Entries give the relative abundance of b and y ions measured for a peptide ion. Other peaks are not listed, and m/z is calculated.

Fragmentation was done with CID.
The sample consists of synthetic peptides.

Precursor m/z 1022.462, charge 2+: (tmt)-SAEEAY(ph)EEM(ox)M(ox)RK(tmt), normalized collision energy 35
[317.202,1200] b1
[376.276,4199] y1
[388.239,700] b2
[517.282,3301] b3
[532.377,1200] y2
[646.325,4399] b4
[664.285,100] y7++
[679.412,800] y3
[699.803,900] y8++
[717.362,3601] b5
[764.325,800] y9++
[826.448,2900] y4
[828.846,700] y10++
[834.828,1801] b11++
[864.365,2200] y11++
[955.490,5801] y5
[960.391,10000] b6
[1084.533,1100] y6
[1089.434,3301] b7
[1218.476,5298] b8
[1327.562,900] y7
[1365.512,1200] b9
[1398.600,2100] y8
[1512.547,600] b10
[1527.642,1200] y9
[1656.685,700] y10
[1668.648,1000] b11
[1727.722,500] y11

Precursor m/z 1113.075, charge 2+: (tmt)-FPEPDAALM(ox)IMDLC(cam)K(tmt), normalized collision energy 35
[376.276,1250] y1
[377.239,5000] b1
[536.306,2500] y2
[603.334,5000] b3
[649.390,8750] y3
[764.417,2500] y4
[811.911,2500] y12++
[815.414,10000] b5
[886.451,1250] b6
[895.458,3750] y5
[924.959,3750] y14++
[957.488,2500] b7
[1008.542,2500] y6
[1070.572,2500] b8
[1155.577,1250] y7
[1410.736,5000] y10
[1576.759,2500] b12
[1622.815,2500] y12
[1848.911,3750] y14
[1849.874,3750] b14

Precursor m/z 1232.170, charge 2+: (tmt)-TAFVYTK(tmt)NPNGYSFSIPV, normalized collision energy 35
[549.323,323] b3
[648.392,645] b4
[797.953,484] b10++
[811.455,323] b5
[826.946,323] y13++
[908.478,1451] y14++
[912.503,161] b6
[951.512,1290] b13++
[1025.046,2258] b14++
[1068.562,10000] b15++
[1125.104,10000] b16++
[1173.630,2258] b17++
[1269.761,645] b7
[1383.804,1129] b8
[1652.885,161] y13
[1815.948,323] y14

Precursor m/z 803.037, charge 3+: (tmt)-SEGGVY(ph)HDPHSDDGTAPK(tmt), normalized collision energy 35
[376.276,800] y1
[446.245,500] b2
[473.328,1899] y2
[503.266,400] b3
[520.226,200] b7++
[544.366,400] y3
[560.288,300] b4
[577.740,900] b8++
[578.793,600] y9++
[626.266,400] b9++
[627.320,10000] y10++
[645.413,300] y4
[659.356,300] b5
[684.833,600] y11++
[694.795,600] b10++
[702.435,1500] y5
[738.311,300] b11++
[753.363,400] y12++
[795.825,400] b12++
[817.462,500] y6
[853.338,2100] b13++
[874.878,300] y13++
[881.849,300] b14++
[902.386,200] b6
[924.412,500] y14++
[932.489,600] y7
[967.891,300] b16++
[981.433,200] y16++
[1019.521,1200] y8
[1039.445,300] b7
[1154.472,7002] b8
[1156.580,1300] y9
[1253.632,400] y10

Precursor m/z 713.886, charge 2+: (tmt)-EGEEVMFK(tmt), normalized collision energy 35
[359.213,3799] b1
[376.276,8101] y1
[377.230,400] y4++
[416.234,1600] b2
[441.751,200] y5++
[506.273,200] y6++
[523.344,6899] y2
[545.277,8799] b3
[654.385,9199] y3
[674.319,10000] b4
[753.453,7402] y4
[773.388,7900] b5
[882.496,8101] y5
[904.428,7500] b6
[1011.538,2100] y6
[1051.497,8501] b7
[1068.560,8599] y7

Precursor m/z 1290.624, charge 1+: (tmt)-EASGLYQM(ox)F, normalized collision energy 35
[359.213,100] b1
[430.250,600] b2
[441.180,100] y3
[517.282,800] b3
[574.303,1200] b4
[604.244,200] y4
[687.387,3601] b5
[774.349,100] y6
[850.451,4500] b6
[861.381,300] y7
[932.418,600] y8
[978.509,6401] b7
[1125.545,10000] b8

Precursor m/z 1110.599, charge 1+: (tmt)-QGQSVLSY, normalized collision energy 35
[358.229,900] b1
[415.250,500] b2
[543.309,2600] b3
[630.341,4600] b4
[729.409,8301] b5
[842.493,10000] b6
[929.525,7002] b7

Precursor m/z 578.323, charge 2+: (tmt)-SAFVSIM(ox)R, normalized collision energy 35
[175.119,3501] y1
[317.202,3799] b1
[322.154,300] y2
[384.707,300] y6++
[388.239,3201] b2
[435.238,500] y3
[522.270,2300] y4
[535.308,4700] b3
[621.339,1700] y5
[634.376,8701] b4
[721.408,7900] b5
[768.407,2900] y6
[834.492,10000] b6
[839.444,3101] y7
[981.528,5400] b7

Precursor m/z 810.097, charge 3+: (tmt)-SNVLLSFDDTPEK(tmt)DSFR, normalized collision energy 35
[317.202,100] b1
[409.219,2300] y3
[431.245,300] b2
[441.256,700] y5++
[505.777,300] y6++
[524.246,300] y4
[530.314,700] b3
[554.303,800] y7++
[604.827,10000] y8++
[643.398,1000] b4
[662.341,3799] y9++
[719.854,200] y10++
[756.482,1500] b5
[793.388,300] y11++
[836.904,500] y12++
[843.514,600] b6
[881.504,100] y5
[893.446,300] y13++
[949.989,600] y14++
[953.022,400] b13++
[990.582,200] b7
[999.523,200] y15++
[1010.547,4500] y6
[1054.052,200] b15++
[1056.544,300] y16++
[1105.609,1899] b8
[1107.600,500] y7
[1127.586,1000] b16++
[1208.647,100] y8
[1220.636,3401] b9
[1321.684,300] b10
[1323.674,200] y9
[1547.779,200] b12
[1672.802,100] y12

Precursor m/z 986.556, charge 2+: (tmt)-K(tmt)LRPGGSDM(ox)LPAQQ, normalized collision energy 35
[443.225,3000] y4
[587.428,2000] b1
[635.388,7002] b8++
[765.447,2000] b10++
[849.492,2000] b12++
[856.613,2000] b3
[913.522,10000] b13++
[1269.768,6001] b8
[1529.887,1000] b10